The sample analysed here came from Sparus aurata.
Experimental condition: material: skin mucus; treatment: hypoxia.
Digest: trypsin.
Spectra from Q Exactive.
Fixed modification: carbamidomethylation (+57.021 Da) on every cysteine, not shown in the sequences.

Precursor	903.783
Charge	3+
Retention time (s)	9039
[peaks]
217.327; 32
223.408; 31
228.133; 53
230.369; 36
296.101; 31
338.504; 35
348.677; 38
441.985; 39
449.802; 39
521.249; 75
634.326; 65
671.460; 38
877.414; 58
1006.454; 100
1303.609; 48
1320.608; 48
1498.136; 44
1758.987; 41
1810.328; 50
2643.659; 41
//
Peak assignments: [(228.133, "internal-LN"), (521.249, "y4+"), (634.326, "y5+"), (877.414, "y7+"), (1006.454, "y8+"), (1320.608, "y11+")]
First choice: YSLQLNQLQAMVNSLENELSQMR, probability 60%; or none of these, probability 40%
Precursor neutral mass: 2708.327 Da